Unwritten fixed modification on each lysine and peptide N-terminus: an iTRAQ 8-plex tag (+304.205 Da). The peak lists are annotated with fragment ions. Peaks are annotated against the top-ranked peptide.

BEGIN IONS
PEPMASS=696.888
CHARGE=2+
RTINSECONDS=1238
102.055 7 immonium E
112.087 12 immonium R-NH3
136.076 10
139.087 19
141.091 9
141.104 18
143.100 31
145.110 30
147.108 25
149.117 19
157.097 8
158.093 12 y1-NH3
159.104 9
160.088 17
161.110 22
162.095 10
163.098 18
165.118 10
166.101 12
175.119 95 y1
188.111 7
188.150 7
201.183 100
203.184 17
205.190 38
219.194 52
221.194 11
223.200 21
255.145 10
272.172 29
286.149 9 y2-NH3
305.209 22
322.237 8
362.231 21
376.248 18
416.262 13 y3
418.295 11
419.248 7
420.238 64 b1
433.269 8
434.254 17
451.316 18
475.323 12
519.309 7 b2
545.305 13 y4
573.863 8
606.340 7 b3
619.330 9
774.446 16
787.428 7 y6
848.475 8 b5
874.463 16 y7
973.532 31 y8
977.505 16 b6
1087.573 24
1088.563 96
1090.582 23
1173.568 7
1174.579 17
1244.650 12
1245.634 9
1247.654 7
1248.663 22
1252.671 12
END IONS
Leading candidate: DVSLEEIQR
Match confidence: 99%
Next best: none close
Explained intensity: 25%
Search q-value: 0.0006
From protein: Stathmin (A0A3Q1G2Y6)
Taxon: Acanthochromis polyacanthus

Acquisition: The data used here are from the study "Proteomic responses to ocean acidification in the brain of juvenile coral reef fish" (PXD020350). Taxon: Acanthochromis polyacanthus. Recorded for this sample: material: whole brain; time: juvenile, 5 weeks old; extract: protein, tryptic peptides, SCX fractionated; mixed channels: control and elevated CO2 (short-term, long-term, inter-generational) for sensitive and tolerant parental phenotypes. The peptides come from proteins digested with trypsin. Analysis was carried out on Q Exactive HF.